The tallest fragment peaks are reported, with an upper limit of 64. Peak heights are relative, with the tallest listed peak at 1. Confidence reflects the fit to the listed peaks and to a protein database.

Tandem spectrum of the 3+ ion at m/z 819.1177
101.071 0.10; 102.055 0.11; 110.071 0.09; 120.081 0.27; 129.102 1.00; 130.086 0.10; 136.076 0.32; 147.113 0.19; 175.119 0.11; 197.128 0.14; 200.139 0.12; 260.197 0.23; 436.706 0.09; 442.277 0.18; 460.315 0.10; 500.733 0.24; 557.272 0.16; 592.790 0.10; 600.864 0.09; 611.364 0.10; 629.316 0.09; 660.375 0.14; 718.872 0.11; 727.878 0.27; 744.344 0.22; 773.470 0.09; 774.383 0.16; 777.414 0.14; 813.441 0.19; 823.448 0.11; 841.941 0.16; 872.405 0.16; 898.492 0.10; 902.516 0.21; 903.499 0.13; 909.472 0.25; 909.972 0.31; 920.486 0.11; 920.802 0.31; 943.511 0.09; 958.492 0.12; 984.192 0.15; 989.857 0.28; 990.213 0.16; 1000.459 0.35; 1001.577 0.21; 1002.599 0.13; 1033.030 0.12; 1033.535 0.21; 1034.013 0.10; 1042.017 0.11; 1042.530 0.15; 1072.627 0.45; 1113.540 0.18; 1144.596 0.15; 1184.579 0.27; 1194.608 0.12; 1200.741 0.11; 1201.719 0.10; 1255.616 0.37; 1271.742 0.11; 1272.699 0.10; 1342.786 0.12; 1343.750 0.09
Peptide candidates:
* RGQWTDQQLAAKAVELAESILK (99%)
Modifications: none; Monoisotopic mass: 2454.3231 Da; Share of listed intensity explained: 61%; Backbone bonds with an ion: 16 of 21; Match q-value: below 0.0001; From protein: L-glutamate gamma-semialdehyde dehydrogenase (Amuc_2066, B2UPA5); Position in protein: 15-36; Species: Akkermansia muciniphila; Order taken from the database: R1-T5, A17-E18
Annotation: 101.071 [Q immonium], 102.055 [E immonium], 129.102 [y1-H2O], 130.086 [y1-NH3], 147.113 [y1], 200.139 [int(AK)], 260.197 [y2], 436.706 [b7²⁺], 460.315 [y4], 500.733 [b8²⁺], 557.272 [b9²⁺], 592.790 [b10²⁺], 600.864 [y11²⁺], 629.316 [b5], 718.872 [b13-H2O²⁺], 727.878 [b13²⁺], 744.344 [b6], 773.470 [y7], 777.414 [b14²⁺], 813.441 [parent-NH3³⁺], 841.941 [b15²⁺], 872.405 [b7], 898.492 [b16²⁺], 902.516 [y8], 1000.459 [b8], 1001.577 [y9], 1033.030 [b19-H2O²⁺], 1033.535 [b19-NH3²⁺], 1042.017 [b19²⁺], 1072.627 [y10], 1113.540 [b9], 1184.579 [b10], 1200.741 [y11], 1255.616 [b11], 1271.742 [y12], 1342.786 [y13]

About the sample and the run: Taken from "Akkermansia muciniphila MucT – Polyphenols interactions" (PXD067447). The material is from Akkermansia muciniphila ATCC BAA-835. Experimental condition: strain: MucT (ATCC BAA-835); material: cells; medium: basal medium; treatment: vehicle control; time: 21 h. The proteins had been digested by trypsin. Measured on Orbitrap Exploris 480 (HCD).